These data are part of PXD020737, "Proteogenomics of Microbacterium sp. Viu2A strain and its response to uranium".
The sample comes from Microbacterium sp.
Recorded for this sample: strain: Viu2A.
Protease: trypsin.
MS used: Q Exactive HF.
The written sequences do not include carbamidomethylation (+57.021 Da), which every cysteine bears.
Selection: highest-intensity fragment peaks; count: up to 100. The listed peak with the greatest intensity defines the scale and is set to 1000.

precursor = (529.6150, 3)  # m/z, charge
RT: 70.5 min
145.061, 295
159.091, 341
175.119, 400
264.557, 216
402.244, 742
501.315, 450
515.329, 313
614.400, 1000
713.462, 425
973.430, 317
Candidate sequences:
* LDERSDAWLVVQR (very likely)
Chemical formula: C69H111N21O22
Calculated mass: 1585.8213 Da
Intensity explained: 72%
Peaks accounted for:
  159.091 imm(W)
  175.119 y1
  402.244 y3
  501.315 y4
  614.400 y5
  973.430 b8